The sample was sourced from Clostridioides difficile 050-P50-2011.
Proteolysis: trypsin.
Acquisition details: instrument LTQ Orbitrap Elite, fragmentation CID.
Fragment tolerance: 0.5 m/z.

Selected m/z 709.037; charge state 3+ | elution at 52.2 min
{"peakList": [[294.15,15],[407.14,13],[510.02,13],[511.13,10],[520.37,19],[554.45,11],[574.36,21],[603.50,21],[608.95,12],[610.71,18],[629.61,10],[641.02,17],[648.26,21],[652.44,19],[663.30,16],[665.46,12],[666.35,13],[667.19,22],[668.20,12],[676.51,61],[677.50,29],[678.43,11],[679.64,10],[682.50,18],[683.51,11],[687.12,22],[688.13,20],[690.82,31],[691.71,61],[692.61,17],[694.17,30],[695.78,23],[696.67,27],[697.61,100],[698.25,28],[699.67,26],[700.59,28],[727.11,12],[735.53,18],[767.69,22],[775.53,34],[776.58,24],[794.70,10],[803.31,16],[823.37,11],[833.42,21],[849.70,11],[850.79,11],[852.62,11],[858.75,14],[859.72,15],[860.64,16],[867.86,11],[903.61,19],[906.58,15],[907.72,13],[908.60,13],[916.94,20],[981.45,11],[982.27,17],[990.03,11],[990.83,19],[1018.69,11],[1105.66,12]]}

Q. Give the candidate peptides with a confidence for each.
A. KFVSTLVQDSNGNSQLIM(+15.99)K [confident, 99%]

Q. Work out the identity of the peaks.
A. y2 at 294.15, y3 at 407.14, b9^2+ at 510.02, y4 at 520.37, y10^2+ at 554.45, b11^2+ at 610.71, y5 at 648.26, b6 at 676.51, b6 M+1 at 677.50, y6 at 735.53, b7 at 775.53, y7 at 849.70, b8 at 903.61, y8 at 906.58, b18^2+ or y18-H2O^2+ at 990.03, b9 at 1018.69, b10 at 1105.66

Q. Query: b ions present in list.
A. b6, b7, b8, b9, b10 and b11.

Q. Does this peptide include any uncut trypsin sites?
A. missed=1; after K1.

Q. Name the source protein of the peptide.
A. Magnesium-transporting ATPase, P-type 1 (mgtA_2, A0AAX3GZ22), residues 424 to 442; number of other genes with the same peptide: 2.

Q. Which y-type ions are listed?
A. y2, y3, y4, y5, y6, y7, y8 and y10.